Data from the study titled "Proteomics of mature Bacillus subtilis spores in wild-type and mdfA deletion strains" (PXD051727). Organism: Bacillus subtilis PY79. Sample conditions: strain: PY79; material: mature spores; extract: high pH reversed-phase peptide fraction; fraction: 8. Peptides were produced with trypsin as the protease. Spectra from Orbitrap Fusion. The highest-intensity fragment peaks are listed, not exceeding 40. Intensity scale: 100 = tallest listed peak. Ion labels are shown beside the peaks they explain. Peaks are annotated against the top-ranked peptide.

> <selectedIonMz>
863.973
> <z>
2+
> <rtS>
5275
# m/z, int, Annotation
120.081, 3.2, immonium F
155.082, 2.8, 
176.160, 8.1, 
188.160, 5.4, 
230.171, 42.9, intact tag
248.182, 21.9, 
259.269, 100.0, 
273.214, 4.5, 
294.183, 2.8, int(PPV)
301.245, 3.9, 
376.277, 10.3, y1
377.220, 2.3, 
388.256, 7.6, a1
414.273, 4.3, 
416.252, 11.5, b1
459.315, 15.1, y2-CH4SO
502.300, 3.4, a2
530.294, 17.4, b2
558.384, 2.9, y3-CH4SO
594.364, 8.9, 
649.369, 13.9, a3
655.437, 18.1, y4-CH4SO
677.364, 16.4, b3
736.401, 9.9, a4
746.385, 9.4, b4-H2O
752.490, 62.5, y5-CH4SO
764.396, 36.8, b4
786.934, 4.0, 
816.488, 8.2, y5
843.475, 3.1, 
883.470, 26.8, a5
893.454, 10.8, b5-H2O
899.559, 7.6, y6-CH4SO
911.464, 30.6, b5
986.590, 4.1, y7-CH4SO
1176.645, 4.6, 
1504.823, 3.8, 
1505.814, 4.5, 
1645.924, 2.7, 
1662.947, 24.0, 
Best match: [TMT6plex]-WNFSFPPVM[Oxidation]K[TMT6plex] (confidence 0.95)
Modifications: a TMT 6/10/11-plex tag on the N-terminus, oxidation on M9 and a TMT 6/10/11-plex tag on K10; Calculated monoisotopic mass: 1725.9318 Da; Protein match: FMN-dependent NADH:quinone oxidoreductase 2 (azoR2, O32224); Organism: Bacillus subtilis; Measured neutral mass: 1725.931 Da